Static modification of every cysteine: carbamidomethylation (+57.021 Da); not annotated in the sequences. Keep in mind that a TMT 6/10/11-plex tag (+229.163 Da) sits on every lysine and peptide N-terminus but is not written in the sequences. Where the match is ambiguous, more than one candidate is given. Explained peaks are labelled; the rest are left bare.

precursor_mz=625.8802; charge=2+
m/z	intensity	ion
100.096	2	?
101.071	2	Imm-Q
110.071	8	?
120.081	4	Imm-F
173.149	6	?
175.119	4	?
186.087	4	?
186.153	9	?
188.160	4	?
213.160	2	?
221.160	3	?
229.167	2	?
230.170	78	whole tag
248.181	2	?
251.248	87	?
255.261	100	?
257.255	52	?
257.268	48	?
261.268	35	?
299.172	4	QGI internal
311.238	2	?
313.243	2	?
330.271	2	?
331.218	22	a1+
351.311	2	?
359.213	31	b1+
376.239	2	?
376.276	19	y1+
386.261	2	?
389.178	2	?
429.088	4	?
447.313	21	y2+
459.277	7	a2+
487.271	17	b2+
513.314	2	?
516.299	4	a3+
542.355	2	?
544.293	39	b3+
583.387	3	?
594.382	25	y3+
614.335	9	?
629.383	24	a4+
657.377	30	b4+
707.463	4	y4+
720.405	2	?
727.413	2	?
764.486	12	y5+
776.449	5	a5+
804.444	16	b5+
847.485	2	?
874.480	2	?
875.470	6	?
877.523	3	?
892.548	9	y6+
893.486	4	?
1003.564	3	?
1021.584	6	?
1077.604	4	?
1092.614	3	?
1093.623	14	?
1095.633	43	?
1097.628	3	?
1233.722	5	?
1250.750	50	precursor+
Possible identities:
1) EQGIFAK (firm)
Modifications: only the fixed ones
Chemical formula: C52[13C]8H97N11[15N]2O15
Precursor mass error: +1.8 ppm
Intensity explained: 46%
Backbone bonds with an ion: 6 of 6
Observed mass: 1249.746 Da
Residues whose order the peaks leave open: none

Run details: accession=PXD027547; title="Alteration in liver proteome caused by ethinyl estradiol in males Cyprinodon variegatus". Organism: Cyprinodon variegatus. The digesting enzyme was trypsin. Measurements were performed with LTQ Orbitrap Elite as the instrument.